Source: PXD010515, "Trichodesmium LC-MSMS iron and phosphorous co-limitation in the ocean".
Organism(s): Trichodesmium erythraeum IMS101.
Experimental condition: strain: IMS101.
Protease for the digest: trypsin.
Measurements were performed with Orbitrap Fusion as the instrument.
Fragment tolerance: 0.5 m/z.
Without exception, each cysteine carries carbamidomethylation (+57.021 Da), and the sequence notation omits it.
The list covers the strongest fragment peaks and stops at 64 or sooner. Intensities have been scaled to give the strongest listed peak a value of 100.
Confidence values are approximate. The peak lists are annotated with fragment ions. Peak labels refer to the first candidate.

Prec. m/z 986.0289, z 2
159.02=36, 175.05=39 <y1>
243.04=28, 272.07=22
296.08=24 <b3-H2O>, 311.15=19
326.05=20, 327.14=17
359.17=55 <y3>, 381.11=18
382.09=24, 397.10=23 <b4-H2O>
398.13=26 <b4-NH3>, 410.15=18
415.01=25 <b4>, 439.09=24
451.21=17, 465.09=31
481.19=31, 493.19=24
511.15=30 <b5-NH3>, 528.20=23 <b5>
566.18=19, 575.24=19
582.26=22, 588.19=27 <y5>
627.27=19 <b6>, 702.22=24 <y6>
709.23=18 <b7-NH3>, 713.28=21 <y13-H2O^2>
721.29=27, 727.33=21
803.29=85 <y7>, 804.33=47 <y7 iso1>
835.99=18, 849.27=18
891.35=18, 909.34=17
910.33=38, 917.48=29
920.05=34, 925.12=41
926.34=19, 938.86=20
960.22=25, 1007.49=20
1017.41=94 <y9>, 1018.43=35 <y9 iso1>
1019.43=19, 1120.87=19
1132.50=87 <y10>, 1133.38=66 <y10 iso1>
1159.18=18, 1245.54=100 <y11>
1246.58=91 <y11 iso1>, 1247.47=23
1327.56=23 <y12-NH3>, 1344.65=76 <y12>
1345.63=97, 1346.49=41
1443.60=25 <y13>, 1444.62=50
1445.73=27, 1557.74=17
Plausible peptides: {"ANQTLVVLDTLTNNDAIR": "near certain"}
PTMs: none | Mass error: -0.0 ppm | Explained intensity: 51% | Cleavages seen: 11 of 17 | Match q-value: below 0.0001 | Protein: TPM domain-containing protein (Tery_0033, Q11AC1) | Position in protein: 117-134 | Neutral mass: 1970.043 Da | Order not shown by the fragments: A1-T4, T10-L11, N14-D15, A16-I17